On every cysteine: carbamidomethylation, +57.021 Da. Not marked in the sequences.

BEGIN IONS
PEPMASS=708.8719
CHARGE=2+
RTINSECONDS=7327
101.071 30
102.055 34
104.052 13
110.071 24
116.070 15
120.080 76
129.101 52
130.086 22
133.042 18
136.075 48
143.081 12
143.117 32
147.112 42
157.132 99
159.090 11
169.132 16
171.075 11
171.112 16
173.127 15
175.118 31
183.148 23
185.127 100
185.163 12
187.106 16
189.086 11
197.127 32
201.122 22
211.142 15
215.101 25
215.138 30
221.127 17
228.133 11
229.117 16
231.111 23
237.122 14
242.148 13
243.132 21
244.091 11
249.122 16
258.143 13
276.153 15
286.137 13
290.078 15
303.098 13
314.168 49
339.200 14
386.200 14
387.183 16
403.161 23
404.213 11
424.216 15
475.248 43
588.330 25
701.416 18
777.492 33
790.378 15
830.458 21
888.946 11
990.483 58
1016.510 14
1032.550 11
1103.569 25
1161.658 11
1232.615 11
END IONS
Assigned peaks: {"imm(Q)": 101.07, "imm(E)": 102.06, "y1-H2O": 129.10, "y1-NH3": 130.09, "imm(C(cam))": 133.04, "y1": 147.11, "a2": 157.13, "b2": 185.13, "y2-H2O": 258.14, "y2": 276.15, "b3": 314.17, "y3-H2O": 386.20, "y3-NH3": 387.18, "int(EIC)": 403.16, "y3": 404.21, "y4": 475.25, "y5": 588.33, "y6": 701.42, "y7": 830.46, "y8": 990.48, "y9": 1103.57, "y10": 1232.62}
Candidates, best first:
1. ALEICELLAQEK (confident, 99%)
Explained intensity: 48%
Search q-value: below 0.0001
Taxon: Sparus aurata
Order not fixed by the main ion series: A1-L2

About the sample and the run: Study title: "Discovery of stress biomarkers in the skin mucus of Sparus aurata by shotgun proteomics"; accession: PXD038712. Organism: Sparus aurata. Experimental condition: material: skin mucus; treatment: hypoxia. Digestion enzyme: trypsin. MS/MS acquired on Q Exactive.